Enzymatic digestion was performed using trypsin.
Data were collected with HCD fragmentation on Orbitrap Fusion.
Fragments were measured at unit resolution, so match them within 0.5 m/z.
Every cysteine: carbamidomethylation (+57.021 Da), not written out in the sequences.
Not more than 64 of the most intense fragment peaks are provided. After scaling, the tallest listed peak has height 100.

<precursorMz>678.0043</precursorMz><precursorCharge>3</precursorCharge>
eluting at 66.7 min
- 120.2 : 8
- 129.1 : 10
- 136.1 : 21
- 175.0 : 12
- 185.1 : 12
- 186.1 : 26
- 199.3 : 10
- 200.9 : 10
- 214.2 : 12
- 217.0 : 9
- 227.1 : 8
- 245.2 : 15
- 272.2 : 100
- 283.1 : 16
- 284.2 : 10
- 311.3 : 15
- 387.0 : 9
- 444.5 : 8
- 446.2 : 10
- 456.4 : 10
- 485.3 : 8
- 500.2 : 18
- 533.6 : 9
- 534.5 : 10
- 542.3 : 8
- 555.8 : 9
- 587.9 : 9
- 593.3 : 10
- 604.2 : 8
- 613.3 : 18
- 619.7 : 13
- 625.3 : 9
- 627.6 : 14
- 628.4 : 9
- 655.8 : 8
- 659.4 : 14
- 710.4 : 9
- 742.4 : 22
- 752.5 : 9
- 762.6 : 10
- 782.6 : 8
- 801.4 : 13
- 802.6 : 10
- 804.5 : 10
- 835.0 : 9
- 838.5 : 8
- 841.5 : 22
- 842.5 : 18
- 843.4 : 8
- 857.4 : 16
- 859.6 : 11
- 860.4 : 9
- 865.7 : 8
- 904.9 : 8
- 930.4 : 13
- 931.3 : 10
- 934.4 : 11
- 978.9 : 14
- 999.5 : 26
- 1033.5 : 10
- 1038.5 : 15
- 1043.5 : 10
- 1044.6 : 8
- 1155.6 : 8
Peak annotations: {"175.0": "y1 +R", "272.2": "y2 +P", "613.3": "y5 +LID", "742.4": "y6 +E", "857.4": "y7 +D", "999.5": "y9 +AA", "1155.6": "y11 +GV", "859.6": "y16++", "214.2": "b2 +NV", "659.4": "b6", "934.4": "b9 +FAG", "1033.5": "b10 +V", "710.4": "b14++", "186.1": "a2", "500.2": "y4 or y9++", "120.2": "Imm-F"}
ID: NVTTDQFAGVAADELIDPR (0.99)
Molecular formula: C87H138N24O32; Precursor mass error: +0.1 ppm; Explained intensity: 38%; Cleavages seen: 11 of 18; Residues whose order the peaks leave open: N1-V2, T4-Q6, F7-A8, L15-D17